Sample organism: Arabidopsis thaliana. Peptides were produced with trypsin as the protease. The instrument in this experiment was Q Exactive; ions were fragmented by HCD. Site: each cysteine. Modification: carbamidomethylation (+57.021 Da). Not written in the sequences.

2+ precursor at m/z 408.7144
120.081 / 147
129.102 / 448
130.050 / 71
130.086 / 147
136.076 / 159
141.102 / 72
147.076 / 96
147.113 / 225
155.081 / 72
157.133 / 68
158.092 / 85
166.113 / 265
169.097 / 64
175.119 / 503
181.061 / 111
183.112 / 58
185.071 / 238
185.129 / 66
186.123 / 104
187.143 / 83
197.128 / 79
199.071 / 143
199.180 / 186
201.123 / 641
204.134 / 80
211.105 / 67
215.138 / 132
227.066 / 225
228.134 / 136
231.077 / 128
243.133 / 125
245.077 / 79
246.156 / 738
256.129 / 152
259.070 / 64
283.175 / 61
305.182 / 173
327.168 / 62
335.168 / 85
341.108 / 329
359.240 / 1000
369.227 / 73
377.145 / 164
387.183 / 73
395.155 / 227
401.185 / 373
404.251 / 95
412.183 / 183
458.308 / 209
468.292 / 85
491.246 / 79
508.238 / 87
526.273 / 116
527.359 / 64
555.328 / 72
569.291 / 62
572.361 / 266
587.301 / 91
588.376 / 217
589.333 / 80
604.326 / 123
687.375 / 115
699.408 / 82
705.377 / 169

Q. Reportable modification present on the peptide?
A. Negative.

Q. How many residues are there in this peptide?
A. Length: 7 residues.

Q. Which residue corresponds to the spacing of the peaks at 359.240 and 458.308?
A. Taking the difference yields 99.068, in agreement with valine (V), residue mass 99.068.

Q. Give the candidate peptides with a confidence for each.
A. EDNVLAR [0.99]

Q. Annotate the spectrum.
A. 158.092 -> y1-17 | 175.119 -> y1 | 227.066 -> b2-18 | 245.077 -> b2 | 246.156 -> y2 | 341.108 -> b3-18 | 359.240 -> y3 | 458.308 -> y4 | 555.328 -> y5-17 | 687.375 -> y6